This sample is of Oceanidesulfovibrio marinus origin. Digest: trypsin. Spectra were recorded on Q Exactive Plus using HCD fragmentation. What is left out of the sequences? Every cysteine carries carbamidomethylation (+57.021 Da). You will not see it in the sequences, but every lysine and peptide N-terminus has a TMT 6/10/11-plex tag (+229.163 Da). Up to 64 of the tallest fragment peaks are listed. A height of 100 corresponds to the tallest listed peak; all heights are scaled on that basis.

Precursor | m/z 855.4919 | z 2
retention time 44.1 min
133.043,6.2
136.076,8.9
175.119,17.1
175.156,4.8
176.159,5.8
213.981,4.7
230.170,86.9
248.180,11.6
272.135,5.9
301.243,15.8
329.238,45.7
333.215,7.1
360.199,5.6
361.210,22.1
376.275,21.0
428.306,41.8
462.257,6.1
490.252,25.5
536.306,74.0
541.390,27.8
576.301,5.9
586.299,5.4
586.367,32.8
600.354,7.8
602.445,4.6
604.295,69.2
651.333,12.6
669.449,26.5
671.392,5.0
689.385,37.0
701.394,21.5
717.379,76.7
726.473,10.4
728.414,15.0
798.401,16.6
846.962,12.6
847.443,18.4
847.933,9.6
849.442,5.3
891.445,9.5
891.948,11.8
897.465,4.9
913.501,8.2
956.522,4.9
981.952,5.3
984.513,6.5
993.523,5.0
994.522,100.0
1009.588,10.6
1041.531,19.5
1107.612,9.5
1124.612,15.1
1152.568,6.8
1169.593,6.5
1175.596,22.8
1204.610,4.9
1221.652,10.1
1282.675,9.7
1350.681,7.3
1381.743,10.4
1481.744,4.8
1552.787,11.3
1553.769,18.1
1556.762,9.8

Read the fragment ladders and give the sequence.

A precursor at m/z 855.4919 with charge 2+ means a neutral mass of 1708.969 Da.

Reading from the C-terminal end, the y series starts at water plus a proton (19.018):
y1 175.119: +156.101 = R
y3 360.199: +185.080 = a gap that may be A + N, or G + Q (this step gives no order)
y5 586.367: +226.168 = a mass that would fit L/I + L/I
y6 701.394: +115.027 = D
y 984.513: +283.119 = a gap that may be P + W (this step gives no order)
y 1041.531: +57.018 = G
y 1169.593: +128.062 = Q
y 1282.675: +113.082 = L/I
y 1381.743: +99.068 = V
Step from the final y ion to the whole peptide (MH+): 328.23 = V with the terminal +229.16

b series read N-terminus first; origin at a proton (1.007):
b1 329.238: +328.231 = V with the terminal +229.16
b2 428.306: +99.068 = V
b3 541.390: +113.084 = L/I
b4 669.449: +128.059 = Q
b5 726.473: +57.024 = G
b 1009.588: +283.115 = a gap that may be P + W (this step gives no order)
b 1124.612: +115.024 = D

Reading, N- to C-terminus: VVLQG<283.115>D<226.168><185.080>R (unresolved stretches are given as masses). L is written for L/I.

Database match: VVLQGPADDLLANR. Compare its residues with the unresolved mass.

Gap 283.115 -> PAD (283.117)
Gap 226.168 -> LL (226.168)
Gap 185.080 -> AN (185.080)
Whole peptide: calculated 1708.967 Da, measured 1708.969.

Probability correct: 0.99
Fragment assignments: y1 (175.119), cleaved tag (230.170), y2-NH3 (272.135), a1 (301.243), b1 (329.238), y3 (360.199), b2 (428.306), b3 (541.390), y5 (586.367), b4 (669.449), y6 (701.394), b5 (726.473), y9 (984.513), b8 (1009.588), y10 (1041.531), b9 (1124.612), y11-NH3 (1152.568), y11 (1169.593), y12 (1282.675), y13 (1381.743)